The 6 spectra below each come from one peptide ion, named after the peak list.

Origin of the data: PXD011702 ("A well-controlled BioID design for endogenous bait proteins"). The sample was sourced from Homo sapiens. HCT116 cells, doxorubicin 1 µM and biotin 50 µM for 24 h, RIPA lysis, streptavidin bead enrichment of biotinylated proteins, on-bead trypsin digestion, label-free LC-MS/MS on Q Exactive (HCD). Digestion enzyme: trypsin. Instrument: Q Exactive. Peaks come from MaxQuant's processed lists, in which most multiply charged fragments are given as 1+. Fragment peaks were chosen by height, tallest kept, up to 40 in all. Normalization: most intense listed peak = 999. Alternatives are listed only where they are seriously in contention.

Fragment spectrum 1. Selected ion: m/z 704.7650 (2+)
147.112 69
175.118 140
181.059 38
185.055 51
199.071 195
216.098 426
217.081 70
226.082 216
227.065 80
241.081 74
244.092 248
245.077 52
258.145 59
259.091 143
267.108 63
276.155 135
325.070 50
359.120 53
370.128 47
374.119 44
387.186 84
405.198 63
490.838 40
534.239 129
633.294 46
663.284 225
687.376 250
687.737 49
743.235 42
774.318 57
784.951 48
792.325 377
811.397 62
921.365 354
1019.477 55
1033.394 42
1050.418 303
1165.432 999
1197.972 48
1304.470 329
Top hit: NEDEEEEEEEK (prob. 99%)
Precursor error: -0.5 ppm; Intensity explained: 73%
Assigned peaks: y9 1165.432, a2 216.098, y6 792.325, y7 921.365, y8 1050.418, b2 244.092, y5 663.284, b2-H2O 226.082, internal-EE 259.091, y2 276.155, y4 534.239, y3-H2O 387.186, b2-NH3 227.065, internal-EE-H2O 241.081, internal-ED-CO 217.081, y1 147.112, y3 405.198, y2-H2O 258.145, y6-H2O 774.318, b3 359.120, internal-ED 245.077, internal-EDE 374.119, y8-NH3 1033.394

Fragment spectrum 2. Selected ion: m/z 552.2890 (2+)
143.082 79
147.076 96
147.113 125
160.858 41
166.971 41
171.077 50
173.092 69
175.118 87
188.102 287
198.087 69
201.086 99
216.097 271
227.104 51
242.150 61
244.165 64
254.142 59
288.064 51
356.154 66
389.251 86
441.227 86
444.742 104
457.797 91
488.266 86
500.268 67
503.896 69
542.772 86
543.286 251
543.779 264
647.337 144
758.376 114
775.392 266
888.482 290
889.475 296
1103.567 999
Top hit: NTLQEENKK (prob. 99%)
Precursor error: +1.4 ppm; Intensity explained: 67%
Assigned peaks: precursor 1103.567, y7 888.482, a2 188.102, b2 216.097, y6 775.392, precursor-NH3(2+) 543.779, precursor-H2O(2+) 543.286, y5 647.337, y1 147.113, y6-NH3 758.376, y7(2+) 444.742, y3 389.251, b2-H2O 198.087, internal-LQ 242.150

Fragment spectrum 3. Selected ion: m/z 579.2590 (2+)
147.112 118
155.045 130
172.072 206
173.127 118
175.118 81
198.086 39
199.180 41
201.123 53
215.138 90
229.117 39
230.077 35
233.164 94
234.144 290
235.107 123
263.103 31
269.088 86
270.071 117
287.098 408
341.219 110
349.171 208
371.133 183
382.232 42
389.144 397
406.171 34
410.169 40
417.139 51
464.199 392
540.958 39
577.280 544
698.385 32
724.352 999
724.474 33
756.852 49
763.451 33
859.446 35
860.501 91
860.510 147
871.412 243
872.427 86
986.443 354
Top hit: GNDFFIDDSK (prob. 99%)
Precursor error: -0.2 ppm; Intensity explained: 72%
Assigned peaks: y6 724.352, y5 577.280, b3 287.098, y4 464.199, y8 986.443, y2 234.144, y7 871.412, y3 349.171, b2 172.072, b2-NH3 155.045, internal-DF-CO 235.107, y1 147.112, b3-NH3 270.071, b3-H2O 269.088, internal-ID-CO 201.123, b4-NH3 417.139, internal-DFF 410.169, internal-ID 229.117, internal-ND 230.077, internal-DF 263.103

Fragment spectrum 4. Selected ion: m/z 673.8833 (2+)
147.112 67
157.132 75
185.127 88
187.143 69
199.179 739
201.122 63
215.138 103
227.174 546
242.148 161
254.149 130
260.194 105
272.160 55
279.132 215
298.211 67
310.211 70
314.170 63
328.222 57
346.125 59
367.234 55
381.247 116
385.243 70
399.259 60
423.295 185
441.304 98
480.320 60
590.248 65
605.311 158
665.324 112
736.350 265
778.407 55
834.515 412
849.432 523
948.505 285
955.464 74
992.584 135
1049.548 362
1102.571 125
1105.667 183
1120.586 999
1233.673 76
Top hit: IIATVLMTEDIK (prob. 99%)
Precursor error: -0.5 ppm; Intensity explained: 71%
Assigned peaks: y10 1120.586, a2 199.179, b2 227.174, y7 849.432, y9 1049.548, y8 948.505, y6 736.350, y5 605.311, internal-ATV-H2O 254.149, y10-H2O 1102.571, b4-H2O 381.247, y2 260.194, internal-IA 185.127, y11 1233.673, internal-IA-CO 157.132, internal-IATV 385.243, b3 298.211, y1 147.112, internal-TV 201.122, b4 399.259, b5-H2O 480.320, internal-TED 346.125, internal-ATV 272.160

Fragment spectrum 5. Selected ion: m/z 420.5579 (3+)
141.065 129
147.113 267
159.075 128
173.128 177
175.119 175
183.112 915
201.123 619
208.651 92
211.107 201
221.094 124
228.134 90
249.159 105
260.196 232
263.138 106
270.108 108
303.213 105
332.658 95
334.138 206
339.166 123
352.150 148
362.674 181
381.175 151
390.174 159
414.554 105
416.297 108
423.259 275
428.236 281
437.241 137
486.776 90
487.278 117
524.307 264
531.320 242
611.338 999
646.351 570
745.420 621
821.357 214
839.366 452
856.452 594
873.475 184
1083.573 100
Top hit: GTEVQVDDIKR (prob. 99%)
Precursor error: +0.1 ppm; Intensity explained: 38%
Assigned peaks: y6 745.420, y7-NH3 856.452, y5 646.351, y7-H2O(2+) 428.236, y4 531.320, y7 873.475, y1 175.119, y7(2+) 437.241, b2-H2O 141.065, b2 159.075, b3-H2O 270.108, y3 416.297, precursor-H2O(3+) 414.554, y2 303.213, y9-H2O 1083.573, y3(2+) 208.651, y8(2+) 486.776

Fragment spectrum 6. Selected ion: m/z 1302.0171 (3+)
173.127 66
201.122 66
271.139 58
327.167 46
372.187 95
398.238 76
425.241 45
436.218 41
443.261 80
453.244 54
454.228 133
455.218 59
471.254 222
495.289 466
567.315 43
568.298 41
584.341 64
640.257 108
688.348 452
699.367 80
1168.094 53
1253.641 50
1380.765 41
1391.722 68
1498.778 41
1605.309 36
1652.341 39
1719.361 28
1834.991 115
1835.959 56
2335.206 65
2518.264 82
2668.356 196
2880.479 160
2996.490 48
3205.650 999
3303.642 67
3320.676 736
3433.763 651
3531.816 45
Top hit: SLGNVIDPLDVIYGISLQGLHNQLLNSNLDPSEVEK (prob. 90%)
Precursor error: +0.7 ppm; Intensity explained: 75%
Assigned peaks: y29 3205.650, y30 3320.676, y31 3433.763, y6 688.348, b5 471.254, y24 2668.356, y26 2880.479, b5-NH3 454.228, b4 372.187, b7 699.367, a5 443.261, y30-NH3 3303.642, a2 173.127, b2 201.122, y21 2335.206, b6 584.341, internal-GNV 271.139, b5-H2O 453.244, y21(2+) 1168.094, internal-VIDP 425.241, b6-NH3 567.315, y30-NH3(2+) 1652.341